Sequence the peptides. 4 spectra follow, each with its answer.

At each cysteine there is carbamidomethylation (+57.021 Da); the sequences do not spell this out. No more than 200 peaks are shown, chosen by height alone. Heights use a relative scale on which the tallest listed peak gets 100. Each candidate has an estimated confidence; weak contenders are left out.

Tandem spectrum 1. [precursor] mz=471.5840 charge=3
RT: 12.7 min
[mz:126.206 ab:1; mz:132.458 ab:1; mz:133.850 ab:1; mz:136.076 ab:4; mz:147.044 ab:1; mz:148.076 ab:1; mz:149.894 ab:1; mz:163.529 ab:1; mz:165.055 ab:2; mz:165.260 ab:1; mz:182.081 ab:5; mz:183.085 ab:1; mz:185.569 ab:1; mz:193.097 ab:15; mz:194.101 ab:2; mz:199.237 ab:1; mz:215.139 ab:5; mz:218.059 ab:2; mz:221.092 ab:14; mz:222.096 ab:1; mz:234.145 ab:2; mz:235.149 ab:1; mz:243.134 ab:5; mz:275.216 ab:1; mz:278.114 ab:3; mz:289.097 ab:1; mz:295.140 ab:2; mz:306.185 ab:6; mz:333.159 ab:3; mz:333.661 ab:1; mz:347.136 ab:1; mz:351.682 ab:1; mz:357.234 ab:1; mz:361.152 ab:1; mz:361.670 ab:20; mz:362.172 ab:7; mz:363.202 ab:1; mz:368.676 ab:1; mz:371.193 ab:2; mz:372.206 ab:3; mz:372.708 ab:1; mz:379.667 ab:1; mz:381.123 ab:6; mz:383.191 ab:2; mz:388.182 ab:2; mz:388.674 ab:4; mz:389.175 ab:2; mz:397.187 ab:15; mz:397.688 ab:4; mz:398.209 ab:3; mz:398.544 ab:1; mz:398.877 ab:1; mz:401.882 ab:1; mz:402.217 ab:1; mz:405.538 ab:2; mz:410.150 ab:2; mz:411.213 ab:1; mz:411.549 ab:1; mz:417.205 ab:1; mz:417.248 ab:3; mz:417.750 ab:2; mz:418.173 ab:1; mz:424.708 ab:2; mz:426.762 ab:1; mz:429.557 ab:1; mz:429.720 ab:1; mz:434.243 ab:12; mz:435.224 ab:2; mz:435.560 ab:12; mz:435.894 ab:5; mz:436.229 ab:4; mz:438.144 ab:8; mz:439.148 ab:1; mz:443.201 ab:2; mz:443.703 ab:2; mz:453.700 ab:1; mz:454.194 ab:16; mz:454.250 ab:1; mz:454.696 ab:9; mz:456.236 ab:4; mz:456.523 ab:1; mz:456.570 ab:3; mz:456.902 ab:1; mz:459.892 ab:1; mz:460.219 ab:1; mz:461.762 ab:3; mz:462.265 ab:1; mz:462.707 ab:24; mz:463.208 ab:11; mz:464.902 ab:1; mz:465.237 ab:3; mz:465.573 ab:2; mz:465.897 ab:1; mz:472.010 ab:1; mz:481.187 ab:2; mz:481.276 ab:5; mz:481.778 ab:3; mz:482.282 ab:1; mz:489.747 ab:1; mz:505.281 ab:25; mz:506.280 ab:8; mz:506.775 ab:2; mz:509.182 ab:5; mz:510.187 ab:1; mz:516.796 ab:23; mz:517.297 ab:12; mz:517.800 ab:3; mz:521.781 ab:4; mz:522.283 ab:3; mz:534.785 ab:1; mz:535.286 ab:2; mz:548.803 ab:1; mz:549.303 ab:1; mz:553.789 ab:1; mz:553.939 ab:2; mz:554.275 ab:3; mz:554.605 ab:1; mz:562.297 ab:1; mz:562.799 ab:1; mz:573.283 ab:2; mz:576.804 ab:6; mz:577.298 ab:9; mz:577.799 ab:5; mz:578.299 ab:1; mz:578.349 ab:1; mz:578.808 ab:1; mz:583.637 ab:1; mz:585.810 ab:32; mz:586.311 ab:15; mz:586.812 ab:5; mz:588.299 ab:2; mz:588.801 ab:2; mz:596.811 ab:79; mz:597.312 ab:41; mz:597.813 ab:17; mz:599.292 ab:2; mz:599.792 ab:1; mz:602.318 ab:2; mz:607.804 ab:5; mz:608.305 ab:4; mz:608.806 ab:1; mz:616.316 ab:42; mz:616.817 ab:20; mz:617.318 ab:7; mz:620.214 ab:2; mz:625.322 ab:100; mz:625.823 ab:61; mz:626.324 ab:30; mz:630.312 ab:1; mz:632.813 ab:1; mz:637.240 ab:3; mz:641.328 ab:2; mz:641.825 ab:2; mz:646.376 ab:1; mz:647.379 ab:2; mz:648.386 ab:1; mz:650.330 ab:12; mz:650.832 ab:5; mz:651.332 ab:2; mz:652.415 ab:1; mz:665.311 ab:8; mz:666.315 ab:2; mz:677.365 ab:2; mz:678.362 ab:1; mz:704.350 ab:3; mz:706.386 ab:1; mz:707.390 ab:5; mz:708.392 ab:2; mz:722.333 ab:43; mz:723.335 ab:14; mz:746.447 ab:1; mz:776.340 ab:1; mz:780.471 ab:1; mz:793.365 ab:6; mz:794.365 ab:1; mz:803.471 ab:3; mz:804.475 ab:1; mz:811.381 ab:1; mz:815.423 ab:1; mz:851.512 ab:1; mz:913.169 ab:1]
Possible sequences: {"IEQLADEGNKPAK": 0.90}
Fragment matches: a2 at 215.139; b2 at 243.134; y7-H2O(2+) at 363.202; b3 at 371.193; y7(2+) at 372.206; y7(2+) iso1 at 372.708; y8(2+) at 429.720; y9-H2O(2+) at 456.236; y9(2+) at 465.237; y10(2+) at 521.781; y10(2+) iso1 at 522.283; y11-H2O(2+) at 576.804; y11-NH3(2+) at 577.298; y11-NH3(2+) iso1 at 577.799; y11-NH3(2+) iso2 at 578.299; y11(2+) at 585.810; y11(2+) iso1 at 586.311; y11(2+) iso2 at 586.812; y12-H2O(2+) at 641.328; y12-H2O(2+) iso1 at 641.825; y12(2+) at 650.330; y12(2+) iso1 at 650.832; y12(2+) iso2 at 651.332

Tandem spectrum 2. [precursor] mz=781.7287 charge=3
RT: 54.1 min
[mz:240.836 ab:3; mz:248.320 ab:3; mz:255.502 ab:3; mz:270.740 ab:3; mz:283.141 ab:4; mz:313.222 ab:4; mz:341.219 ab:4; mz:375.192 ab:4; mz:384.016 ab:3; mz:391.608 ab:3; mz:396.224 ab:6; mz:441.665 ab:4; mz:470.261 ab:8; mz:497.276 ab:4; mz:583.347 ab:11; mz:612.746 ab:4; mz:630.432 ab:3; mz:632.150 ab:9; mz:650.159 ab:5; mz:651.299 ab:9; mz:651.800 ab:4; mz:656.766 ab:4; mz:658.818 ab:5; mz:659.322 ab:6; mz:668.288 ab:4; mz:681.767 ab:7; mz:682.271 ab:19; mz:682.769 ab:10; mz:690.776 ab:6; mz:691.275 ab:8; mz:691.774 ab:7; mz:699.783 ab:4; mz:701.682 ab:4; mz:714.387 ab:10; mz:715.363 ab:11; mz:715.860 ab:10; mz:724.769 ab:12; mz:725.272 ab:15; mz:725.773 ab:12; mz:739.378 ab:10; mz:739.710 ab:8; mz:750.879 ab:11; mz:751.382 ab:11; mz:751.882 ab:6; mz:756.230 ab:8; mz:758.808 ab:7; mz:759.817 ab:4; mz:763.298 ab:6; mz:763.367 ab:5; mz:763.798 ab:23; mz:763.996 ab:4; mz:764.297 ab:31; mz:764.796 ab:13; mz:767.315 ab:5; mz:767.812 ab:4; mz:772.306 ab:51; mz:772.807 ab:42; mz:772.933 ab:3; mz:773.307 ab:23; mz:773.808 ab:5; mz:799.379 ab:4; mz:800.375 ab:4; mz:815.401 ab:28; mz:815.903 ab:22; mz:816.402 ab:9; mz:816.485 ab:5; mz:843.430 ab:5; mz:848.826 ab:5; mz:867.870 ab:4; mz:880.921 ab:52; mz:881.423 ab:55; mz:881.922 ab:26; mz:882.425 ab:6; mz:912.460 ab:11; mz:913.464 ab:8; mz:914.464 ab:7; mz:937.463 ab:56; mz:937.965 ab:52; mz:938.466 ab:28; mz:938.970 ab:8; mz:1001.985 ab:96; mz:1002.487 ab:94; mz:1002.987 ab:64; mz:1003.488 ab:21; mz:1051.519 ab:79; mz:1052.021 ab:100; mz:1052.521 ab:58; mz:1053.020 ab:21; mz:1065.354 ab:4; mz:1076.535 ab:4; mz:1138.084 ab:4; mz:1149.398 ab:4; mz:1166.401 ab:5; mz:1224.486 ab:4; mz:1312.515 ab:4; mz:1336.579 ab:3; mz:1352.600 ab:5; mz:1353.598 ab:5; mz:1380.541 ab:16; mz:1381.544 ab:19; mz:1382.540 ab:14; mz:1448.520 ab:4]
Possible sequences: {"AGIVEIMEAICYLQEHPEIK": 0.90}
Fragment matches: a4 at 313.222; b4 at 341.219; b5 at 470.261; y8(2+) at 497.276; b6 at 583.347; y10(2+) at 658.818; y10(2+) iso1 at 659.322; b7 at 714.387; y11(2+) at 715.363; y11(2+) iso1 at 715.860; y12(2+) at 750.879; y12(2+) iso1 at 751.382; y12(2+) iso2 at 751.882; y13(2+) at 815.401; y13(2+) iso1 at 815.903; y13(2+) iso2 at 816.402; b8 at 843.430; y14(2+) at 880.921; y14(2+) iso1 at 881.423; y14(2+) iso2 at 881.922; y14(2+) iso3 at 882.425; y15(2+) at 937.463; y15(2+) iso1 at 937.965; y15(2+) iso2 at 938.466; y15(2+) iso3 at 938.970; y16(2+) at 1001.985; y16(2+) iso1 at 1002.487; y16(2+) iso2 at 1002.987; y16(2+) iso3 at 1003.488; y17(2+) at 1051.519; y17(2+) iso1 at 1052.021; y17(2+) iso2 at 1052.521; y17(2+) iso3 at 1053.020

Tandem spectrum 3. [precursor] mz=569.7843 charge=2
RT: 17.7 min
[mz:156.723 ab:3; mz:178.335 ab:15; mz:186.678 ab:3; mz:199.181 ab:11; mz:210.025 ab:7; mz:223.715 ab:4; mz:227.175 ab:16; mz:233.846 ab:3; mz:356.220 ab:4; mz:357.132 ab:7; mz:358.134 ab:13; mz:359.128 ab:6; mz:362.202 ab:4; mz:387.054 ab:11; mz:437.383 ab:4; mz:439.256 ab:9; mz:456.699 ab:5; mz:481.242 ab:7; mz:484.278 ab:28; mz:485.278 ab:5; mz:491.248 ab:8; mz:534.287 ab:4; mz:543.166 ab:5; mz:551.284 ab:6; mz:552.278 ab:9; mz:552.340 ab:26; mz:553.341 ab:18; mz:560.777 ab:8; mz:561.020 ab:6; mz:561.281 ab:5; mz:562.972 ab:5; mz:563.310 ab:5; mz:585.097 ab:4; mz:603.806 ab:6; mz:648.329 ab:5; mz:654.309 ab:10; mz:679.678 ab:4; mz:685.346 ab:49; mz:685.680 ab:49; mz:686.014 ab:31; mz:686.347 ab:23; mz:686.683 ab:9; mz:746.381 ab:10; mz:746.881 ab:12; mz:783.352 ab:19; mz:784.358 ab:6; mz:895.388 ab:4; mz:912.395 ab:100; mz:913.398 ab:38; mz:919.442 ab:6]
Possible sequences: {"LIEEYEQSK": 0.99}
Fragment matches: a2 at 199.181; b2 at 227.175; b3 at 356.220; y3 at 362.202; y7(2+) at 456.699; y4 at 491.248; precursor-H2O(2+) at 560.777; precursor-H2O(2+) iso1 at 561.281; b5 at 648.329; y5 at 654.309; y6 at 783.352; y6 iso1 at 784.358; y7 at 912.395; y7 iso1 at 913.398

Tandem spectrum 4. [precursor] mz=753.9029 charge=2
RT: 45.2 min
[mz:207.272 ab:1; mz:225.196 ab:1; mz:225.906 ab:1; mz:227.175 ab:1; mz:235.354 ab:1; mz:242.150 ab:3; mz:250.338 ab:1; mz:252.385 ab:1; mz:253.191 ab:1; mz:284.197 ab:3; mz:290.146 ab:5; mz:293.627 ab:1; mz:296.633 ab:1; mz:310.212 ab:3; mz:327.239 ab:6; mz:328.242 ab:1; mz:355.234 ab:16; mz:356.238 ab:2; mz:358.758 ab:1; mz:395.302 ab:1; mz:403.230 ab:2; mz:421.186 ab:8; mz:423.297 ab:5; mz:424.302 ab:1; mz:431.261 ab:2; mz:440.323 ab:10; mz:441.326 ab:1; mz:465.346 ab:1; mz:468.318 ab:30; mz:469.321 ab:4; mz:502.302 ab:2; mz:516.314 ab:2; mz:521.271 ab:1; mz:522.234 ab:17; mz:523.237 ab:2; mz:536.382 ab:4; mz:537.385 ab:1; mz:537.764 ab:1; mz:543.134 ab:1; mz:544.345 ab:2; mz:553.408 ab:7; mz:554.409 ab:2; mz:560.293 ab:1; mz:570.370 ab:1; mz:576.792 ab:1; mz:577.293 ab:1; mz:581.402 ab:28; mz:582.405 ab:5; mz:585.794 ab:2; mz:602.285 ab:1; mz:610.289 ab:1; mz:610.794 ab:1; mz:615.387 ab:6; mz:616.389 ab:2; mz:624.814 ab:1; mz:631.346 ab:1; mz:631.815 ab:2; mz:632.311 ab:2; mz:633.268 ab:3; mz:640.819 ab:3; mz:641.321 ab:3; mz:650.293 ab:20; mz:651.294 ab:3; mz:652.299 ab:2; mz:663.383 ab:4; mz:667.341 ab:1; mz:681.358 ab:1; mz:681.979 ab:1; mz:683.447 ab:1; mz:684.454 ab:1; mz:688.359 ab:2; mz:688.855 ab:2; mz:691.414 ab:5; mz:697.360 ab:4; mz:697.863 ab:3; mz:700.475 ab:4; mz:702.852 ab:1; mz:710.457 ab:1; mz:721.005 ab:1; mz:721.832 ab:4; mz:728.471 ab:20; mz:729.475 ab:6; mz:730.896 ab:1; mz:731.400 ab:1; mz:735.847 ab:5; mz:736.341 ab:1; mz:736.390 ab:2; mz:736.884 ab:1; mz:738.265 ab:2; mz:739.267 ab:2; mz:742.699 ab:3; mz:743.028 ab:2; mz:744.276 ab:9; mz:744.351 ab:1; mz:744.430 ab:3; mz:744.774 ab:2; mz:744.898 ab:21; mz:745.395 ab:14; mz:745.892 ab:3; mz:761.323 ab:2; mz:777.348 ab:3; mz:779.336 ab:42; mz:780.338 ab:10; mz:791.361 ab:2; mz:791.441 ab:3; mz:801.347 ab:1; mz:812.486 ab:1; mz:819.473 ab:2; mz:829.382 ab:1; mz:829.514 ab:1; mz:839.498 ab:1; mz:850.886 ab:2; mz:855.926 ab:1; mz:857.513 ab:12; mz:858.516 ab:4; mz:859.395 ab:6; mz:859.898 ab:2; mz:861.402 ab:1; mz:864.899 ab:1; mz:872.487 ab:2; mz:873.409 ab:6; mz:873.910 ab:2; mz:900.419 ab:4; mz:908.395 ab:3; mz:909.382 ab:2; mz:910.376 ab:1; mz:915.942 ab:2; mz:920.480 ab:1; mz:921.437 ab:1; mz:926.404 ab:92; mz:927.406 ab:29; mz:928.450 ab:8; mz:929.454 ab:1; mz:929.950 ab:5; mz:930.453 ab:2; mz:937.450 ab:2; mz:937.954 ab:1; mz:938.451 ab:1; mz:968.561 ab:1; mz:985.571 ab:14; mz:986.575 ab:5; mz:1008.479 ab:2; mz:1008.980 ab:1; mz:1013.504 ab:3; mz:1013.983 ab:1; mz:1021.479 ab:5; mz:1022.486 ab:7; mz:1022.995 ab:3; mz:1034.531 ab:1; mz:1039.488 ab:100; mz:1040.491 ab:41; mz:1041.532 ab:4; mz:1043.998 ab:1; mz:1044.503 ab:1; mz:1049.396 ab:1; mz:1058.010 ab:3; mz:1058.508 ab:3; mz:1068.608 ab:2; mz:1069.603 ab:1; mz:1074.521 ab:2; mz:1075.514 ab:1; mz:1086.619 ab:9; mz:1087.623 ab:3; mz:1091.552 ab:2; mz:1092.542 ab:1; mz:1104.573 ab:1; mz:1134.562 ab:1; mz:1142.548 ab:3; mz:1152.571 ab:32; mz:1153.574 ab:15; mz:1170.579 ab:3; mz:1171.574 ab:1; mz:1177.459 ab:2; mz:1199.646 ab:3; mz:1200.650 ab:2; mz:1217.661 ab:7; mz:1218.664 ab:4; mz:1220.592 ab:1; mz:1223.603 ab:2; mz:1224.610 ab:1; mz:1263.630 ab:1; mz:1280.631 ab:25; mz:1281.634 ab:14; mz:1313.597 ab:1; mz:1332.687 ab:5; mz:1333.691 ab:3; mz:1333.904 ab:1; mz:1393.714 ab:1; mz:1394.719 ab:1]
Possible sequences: {"ILGAILFEQTMDR": 0.99}
Fragment matches: b2 at 227.175; internal LGA at 242.150; b3 at 284.197; y2 at 290.146; a4 at 327.239; a4 iso1 at 328.242; b4 at 355.234; b4 iso1 at 356.238; y3 at 421.186; a5 at 440.323; a5 iso1 at 441.326; b5 at 468.318; b5 iso1 at 469.321; y4 at 522.234; y4 iso1 at 523.237; a6 at 553.408; a6 iso1 at 554.409; y9(2+) at 576.792; y9(2+) iso1 at 577.293; b6 at 581.402; b6 iso1 at 582.405; y11-H2O(2+) at 631.815; y5-NH3 at 633.268; y11(2+) at 640.819; y11(2+) iso1 at 641.321; y5 at 650.293; y5 iso1 at 651.294; y5 iso2 at 652.299; y12-H2O(2+) at 688.359; y12-H2O(2+) iso1 at 688.855; y12(2+) at 697.360; y12(2+) iso1 at 697.863; a7 at 700.475; b7-H2O at 710.457; b7 at 728.471; b7 iso1 at 729.475; precursor-H2O(2+) at 744.898; precursor-H2O(2+) iso1 at 745.395; precursor-H2O(2+) iso2 at 745.892; y6-H2O at 761.323; y6 at 779.336; y6 iso1 at 780.338; a8 at 829.514; b8-H2O at 839.498; b8 at 857.513; b8 iso1 at 858.516; y7-H2O at 908.395; y7-NH3 at 909.382; y7 at 926.404; y7 iso1 at 927.406; b9 at 985.571; b9 iso1 at 986.575; y8-H2O at 1021.479; y8 at 1039.488; y8 iso1 at 1040.491; b10-H2O at 1068.608; b10-H2O iso1 at 1069.603; b10 at 1086.619; b10 iso1 at 1087.623; y9-H2O at 1134.562; y9 at 1152.571; y9 iso1 at 1153.574; b11-H2O at 1199.646; b11-H2O iso1 at 1200.650; b11 at 1217.661; b11 iso1 at 1218.664; y10 at 1223.603; y10 iso1 at 1224.610; y11 at 1280.631; y11 iso1 at 1281.634; b12 at 1332.687; b12 iso1 at 1333.691; y12 at 1393.714; y12 iso1 at 1394.719

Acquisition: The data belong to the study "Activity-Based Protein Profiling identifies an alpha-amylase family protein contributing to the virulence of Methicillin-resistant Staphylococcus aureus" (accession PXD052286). Origin (species): Staphylococcus aureus. Experimental condition: strain: USA300 JE2; material: cells; medium: tryptic soy agar with 100 mM MgCl2; time: 24 h growth; extract: streptavidin enrichment of probe-labelled proteins. Proteins were cut into peptides with trypsin. Instrument = LTQ Orbitrap; fragmentation = CID.